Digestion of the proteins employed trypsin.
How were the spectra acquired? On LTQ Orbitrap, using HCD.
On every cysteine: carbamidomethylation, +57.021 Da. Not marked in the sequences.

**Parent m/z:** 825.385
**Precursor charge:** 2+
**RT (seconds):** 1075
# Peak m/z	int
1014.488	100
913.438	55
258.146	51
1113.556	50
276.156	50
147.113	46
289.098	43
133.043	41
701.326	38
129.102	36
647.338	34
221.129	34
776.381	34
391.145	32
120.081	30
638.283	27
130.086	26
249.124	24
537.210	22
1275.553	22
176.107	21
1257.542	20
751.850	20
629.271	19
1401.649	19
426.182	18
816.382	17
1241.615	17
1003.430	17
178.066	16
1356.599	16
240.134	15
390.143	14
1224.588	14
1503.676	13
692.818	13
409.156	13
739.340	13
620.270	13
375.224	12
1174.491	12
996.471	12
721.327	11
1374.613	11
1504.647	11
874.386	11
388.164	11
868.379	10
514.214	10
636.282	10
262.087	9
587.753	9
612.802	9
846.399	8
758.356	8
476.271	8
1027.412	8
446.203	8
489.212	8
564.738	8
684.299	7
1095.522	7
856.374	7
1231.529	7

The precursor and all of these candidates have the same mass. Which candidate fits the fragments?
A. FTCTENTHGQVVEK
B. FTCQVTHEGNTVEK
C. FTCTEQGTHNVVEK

B

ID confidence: 0.99
Fragment annotation: F immonium at 120.081, y1-H2O at 129.102, y1-NH3 at 130.086, C(cam) immonium at 133.043, y1 at 147.113, a2 at 221.129, b2 at 249.124, y2-H2O at 258.146, int TC at 262.087, y2 at 276.156, int CQ at 289.098, y3 at 375.224, int CQV at 388.164, int TCQ at 390.143, b3-H2O at 391.145, b3 at 409.156, y4 at 476.271, int TCQV at 489.212, b4 at 537.210, b10^2 at 587.753, y11-NH3^2 at 612.802, b11-H2O^2 at 629.271, b5 at 636.282, b11^2 at 638.283, y6 at 647.338, y12-NH3^2 at 692.818, y12^2 at 701.326, y13^2 at 751.850, y7 at 776.381, precursor-H2O^2 at 816.382, a7 at 846.399, b7-H2O at 856.374, b7 at 874.386, y8 at 913.438, y9-H2O at 996.471, b8 at 1003.430, y9 at 1014.488, y10 at 1113.556, b10 at 1174.491, y11-NH3 at 1224.588, y11 at 1241.615, b11-H2O at 1257.542, b11 at 1275.553, b12-H2O at 1356.599, b12 at 1374.613, y12 at 1401.649